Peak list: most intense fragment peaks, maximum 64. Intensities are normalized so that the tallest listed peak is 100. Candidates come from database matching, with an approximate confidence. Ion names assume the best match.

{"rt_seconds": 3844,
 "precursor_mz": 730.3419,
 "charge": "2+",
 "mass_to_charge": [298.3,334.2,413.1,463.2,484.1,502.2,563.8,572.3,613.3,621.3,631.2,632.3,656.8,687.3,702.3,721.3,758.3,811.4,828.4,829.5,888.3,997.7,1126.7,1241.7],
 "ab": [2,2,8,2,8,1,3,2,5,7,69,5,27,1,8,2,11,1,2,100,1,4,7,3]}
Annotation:
334.2  y3
463.2  y4
613.3  y6-H2O
631.2  y6
632.3  y6 M+1
687.3  b5
702.3  y7
758.3  b6
811.4  b7-H2O
829.5  b7
997.7  b9
1126.7  b10
1241.7  b11
Rank 1: [TMT6plex]-AAAEDAAPAEDAE
Reliability: firm
Modified residues: a TMT 6/10/11-plex tag on the N-terminus
Molecular formula: C57[13C]4H95N14[15N]O26
Calculated monoisotopic mass: 1458.6677 Da
Backbone bonds with an ion: 6 of 12
Taxon: Paratrimastix pyriformis

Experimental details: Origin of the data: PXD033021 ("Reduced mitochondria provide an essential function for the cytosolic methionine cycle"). The biological material was derived from Paratrimastix pyriformis. Experimental condition: material: cells; tmt channels: differential centrifugation subcellular fractions (LOPIT). Peptides were produced with trypsin as the protease. Note that the data were acquired on Orbitrap Fusion with CID fragmentation. Low-resolution MS/MS; allow 0.5 m/z on fragment masses.